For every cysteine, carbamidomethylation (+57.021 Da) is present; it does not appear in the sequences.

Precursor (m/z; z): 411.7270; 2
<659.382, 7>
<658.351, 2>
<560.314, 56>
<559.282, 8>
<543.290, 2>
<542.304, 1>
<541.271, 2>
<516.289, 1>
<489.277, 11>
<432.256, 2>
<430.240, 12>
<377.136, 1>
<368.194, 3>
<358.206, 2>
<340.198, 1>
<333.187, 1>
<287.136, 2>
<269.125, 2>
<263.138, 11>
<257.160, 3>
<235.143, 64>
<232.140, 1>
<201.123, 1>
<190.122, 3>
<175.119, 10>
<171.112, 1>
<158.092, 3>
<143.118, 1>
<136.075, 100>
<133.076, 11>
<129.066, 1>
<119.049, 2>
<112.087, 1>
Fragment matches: {"y1 +R": 175.119, "y4 +GTV": 432.256, "y5 +G": 489.277, "y6 +A": 560.314, "y7 +V": 659.382, "b2 +YV": 263.138, "y1-NH3": 158.092, "y2-NH3": 257.160, "y3-NH3": 358.206, "y6-H2O": 542.304, "y6-NH3": 543.290, "a2": 235.143, "AG internal": 129.066, "VA-CO internal": 143.118, "VA internal": 171.112, "TV internal": 201.123, "AGGT internal": 287.136, "immonium R-NH3": 112.087, "immonium Y": 136.075}
Ranked matches:
  YVAGGTVR (confident)
Modified residues: none
Formula: C36H59N11O11
Theoretical neutral mass: 821.4396 Da
Precursor mass error: -0.1 ppm
Intensity explained: 84%
Backbone bonds with an ion: 5 of 7
Probably co-isolated: YVEPTGR, 2+, precursor 411.21. Ions: y2 232.140, y3 333.187, y4 430.240, y5 559.282, y6 658.351

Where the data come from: Recorded for this sample: organism: Mycobacterium smegmatis; material: cell lysate immunoprecipitate; treatment: anti-FLAG pull-down; time: 12 h growth. Protease: trypsin. Which instrument and fragmentation? orbitrap and HCD.